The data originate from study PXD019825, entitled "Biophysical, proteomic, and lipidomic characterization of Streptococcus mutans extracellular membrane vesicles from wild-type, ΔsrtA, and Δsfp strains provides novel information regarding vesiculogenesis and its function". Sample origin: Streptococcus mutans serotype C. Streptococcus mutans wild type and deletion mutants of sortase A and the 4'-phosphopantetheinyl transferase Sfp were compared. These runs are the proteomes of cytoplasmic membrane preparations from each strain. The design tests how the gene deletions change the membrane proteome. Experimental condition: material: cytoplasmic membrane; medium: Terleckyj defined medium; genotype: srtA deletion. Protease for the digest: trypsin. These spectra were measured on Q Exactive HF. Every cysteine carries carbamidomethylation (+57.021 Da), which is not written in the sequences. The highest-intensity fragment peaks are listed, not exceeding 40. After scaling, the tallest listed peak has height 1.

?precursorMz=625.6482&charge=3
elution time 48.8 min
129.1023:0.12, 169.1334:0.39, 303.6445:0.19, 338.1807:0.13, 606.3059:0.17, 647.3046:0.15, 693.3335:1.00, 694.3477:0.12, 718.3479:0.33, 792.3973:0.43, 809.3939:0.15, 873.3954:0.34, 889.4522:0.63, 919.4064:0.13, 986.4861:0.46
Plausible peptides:
#1 KIM(ox)EEPELPVSATCVR	90%
Modified residues: oxidation on M3
Chemical formula: C79H135N21O27S2
Calculated monoisotopic mass: 1873.9278 Da
Mass error: -2.7 ppm
From protein: Aspartate-semialdehyde dehydrogenase (asd, P10539)
Position in protein: 230-245
Precursor neutral mass: 1873.923 Da
Order not fixed by the main ion series: K1-E5, P6-E7, A12-R16
Explained peaks: 606.31 y5; 647.30 b5; 693.33 y6; 792.40 y7; 873.40 b7; 889.45 y8; 986.49 b8